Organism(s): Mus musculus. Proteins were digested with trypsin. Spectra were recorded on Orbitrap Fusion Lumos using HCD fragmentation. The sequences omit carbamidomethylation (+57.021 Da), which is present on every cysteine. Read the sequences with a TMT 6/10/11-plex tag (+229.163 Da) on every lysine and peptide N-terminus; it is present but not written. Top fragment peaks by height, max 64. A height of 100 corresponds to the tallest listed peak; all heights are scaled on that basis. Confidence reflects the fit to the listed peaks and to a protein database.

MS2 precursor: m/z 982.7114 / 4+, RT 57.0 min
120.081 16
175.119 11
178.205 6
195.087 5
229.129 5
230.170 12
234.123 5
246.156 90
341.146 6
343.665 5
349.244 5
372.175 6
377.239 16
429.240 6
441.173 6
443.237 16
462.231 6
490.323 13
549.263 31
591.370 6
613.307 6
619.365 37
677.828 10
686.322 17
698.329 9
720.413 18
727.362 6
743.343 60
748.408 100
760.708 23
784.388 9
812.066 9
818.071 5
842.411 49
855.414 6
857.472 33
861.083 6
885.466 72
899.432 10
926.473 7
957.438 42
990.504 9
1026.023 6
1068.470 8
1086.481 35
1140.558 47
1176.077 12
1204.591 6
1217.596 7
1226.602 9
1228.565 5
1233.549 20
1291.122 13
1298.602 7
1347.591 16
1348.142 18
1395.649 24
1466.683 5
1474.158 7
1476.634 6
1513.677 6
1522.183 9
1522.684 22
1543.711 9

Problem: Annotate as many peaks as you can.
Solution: 120.081 immonium F, 175.119 y1, 195.087 int GH, 229.129 y2-17, 230.170 tag ion, 246.156 y2, 341.146 int PGGE, 343.665 y6^2, 349.244 a1, 372.175 y7^2, 377.239 b1, 441.173 int HSTD, 443.237 b5^2, 462.231 y4, 490.323 b2, 549.263 y5, 591.370 a3, 613.307 b9^2, 619.365 b3, 677.828 b10^2, 686.322 y6, 720.413 a4, 727.362 b11^2, 743.343 y7, 748.408 b4, 760.708 b19^3, 784.388 b20^3, 818.071 b21^3, 842.411 y8, 857.472 a5, 861.083 b22^3, 885.466 b5, 926.473 b14^2, 957.438 y9, 990.504 b15^2, 1026.023 b16^2, 1068.470 y10-18, 1086.481 y10, 1140.558 b19^2, 1176.077 b20^2, 1217.596 b21-18^2, 1226.602 b21^2, 1233.549 y11, 1291.122 b22^2, 1347.591 y12, 1348.142 b23^2, 1476.634 y13, 1513.677 y29-17^2, 1522.183 y29^2, 1522.684 y29^2+i, 1543.711 b26^2

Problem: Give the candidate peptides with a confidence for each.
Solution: FLEEHPGGEEVLREQAGGDATENFEDVGHSTDAR
Match confidence: high
Alternative assignments: none

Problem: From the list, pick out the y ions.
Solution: y1, y2, y4, y5, y6, y7, y8, y9, y10, y11, y12, y13 and y29.

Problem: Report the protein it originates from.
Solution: Cytochrome b5 (Cyb5a, P56395), residues 40 to 73.

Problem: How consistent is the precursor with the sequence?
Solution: The expected m/z is 982.7109, making the error +0.5 ppm.